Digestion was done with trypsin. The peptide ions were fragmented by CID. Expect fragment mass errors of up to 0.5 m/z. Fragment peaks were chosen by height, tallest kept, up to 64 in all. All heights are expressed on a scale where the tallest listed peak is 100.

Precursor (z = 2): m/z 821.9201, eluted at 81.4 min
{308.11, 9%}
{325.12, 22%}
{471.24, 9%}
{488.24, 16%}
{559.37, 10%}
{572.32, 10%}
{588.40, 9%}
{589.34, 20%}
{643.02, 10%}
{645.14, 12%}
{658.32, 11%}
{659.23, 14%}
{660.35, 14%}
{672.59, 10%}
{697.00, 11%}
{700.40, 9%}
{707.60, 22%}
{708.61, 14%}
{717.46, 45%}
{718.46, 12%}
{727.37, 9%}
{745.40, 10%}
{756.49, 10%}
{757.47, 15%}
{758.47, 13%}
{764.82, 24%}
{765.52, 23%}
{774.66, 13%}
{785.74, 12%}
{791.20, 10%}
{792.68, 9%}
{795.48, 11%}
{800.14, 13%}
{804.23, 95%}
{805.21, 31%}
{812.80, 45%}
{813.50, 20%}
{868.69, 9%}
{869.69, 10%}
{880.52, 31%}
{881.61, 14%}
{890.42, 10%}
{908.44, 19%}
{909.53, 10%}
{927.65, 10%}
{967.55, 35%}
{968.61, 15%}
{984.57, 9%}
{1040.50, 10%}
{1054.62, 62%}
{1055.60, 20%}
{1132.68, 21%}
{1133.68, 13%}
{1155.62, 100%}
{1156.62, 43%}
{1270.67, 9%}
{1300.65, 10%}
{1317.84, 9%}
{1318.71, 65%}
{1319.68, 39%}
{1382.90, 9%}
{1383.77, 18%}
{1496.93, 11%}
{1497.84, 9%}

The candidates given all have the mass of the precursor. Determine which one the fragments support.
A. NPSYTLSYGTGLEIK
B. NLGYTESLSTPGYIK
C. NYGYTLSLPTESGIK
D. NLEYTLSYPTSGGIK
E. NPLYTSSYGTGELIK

E (NPLYTSSYGTGELIK).

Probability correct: 99%
Annotated peaks: 559.37 -> y5; 660.35 -> y6 +T; 717.46 -> y7 +G; 880.52 -> y8 +Y; 967.55 -> y9 +S; 1054.62 -> y10 +S; 1155.62 -> y11 +T; 1318.71 -> y12 +Y; 325.12 -> b3 +NPL; 488.24 -> b4 +Y; 589.34 -> b5 +T; 1270.67 -> b12; 1383.77 -> b13 +L; 700.40 -> y7-NH3; 1300.65 -> y12-H2O; 308.11 -> b3-NH3; 471.24 -> b4-NH3; 572.32 -> b5-NH3; 658.32 -> b6-H2O; 745.40 -> b7-H2O; 908.44 -> b8-H2O; 812.80 -> parent-H2O^2+; 718.46 -> y7 13C; 881.61 -> y8 13C; 909.53 -> b8-H2O 13C; 968.61 -> y9 13C; 1055.60 -> y10 13C; 1156.62 -> y11 13C; 1319.68 -> y12 13C